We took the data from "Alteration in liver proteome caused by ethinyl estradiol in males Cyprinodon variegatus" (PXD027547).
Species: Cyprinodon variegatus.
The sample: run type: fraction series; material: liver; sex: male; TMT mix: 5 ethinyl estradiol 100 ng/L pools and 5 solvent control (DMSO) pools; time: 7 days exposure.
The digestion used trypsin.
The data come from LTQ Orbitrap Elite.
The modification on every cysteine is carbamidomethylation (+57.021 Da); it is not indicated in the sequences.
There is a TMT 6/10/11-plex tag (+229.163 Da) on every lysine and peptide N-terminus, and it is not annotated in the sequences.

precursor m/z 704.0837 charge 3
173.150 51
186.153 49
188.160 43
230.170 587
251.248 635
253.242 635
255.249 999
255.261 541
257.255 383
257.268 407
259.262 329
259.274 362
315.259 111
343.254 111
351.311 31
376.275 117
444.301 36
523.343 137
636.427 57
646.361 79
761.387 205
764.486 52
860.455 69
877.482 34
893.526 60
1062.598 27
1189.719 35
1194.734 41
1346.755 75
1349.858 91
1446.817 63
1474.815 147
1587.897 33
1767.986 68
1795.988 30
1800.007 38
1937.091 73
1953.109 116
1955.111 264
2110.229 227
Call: LTSDDVKEQIFK
ID confidence: almost certain
PTMs: only the fixed ones; Chemical formula: C87[13C]12H163N18[15N]3O28; Calculated mass: 2109.2290 Da; Error: +0.1 ppm; Share of listed intensity explained: 31%; Protein match: Small ribosomal subunit protein uS15 (A0A3Q2D2B5); Location: 28-39; Measured neutral mass: 2109.229 Da
Matched peaks:
cleaved tag: 230.17
precursor: 2110.23
b5: 761.39
b9: 1474.82
y2: 523.34
y1: 376.28
b1: 343.25
a1: 315.26
y7: 1349.86
b4: 646.36
b8: 1346.76
b6: 860.46
y11: 1767.99
a9: 1446.82
y5: 893.53
y3: 636.43
y4: 764.49
b2: 444.30
b10: 1587.90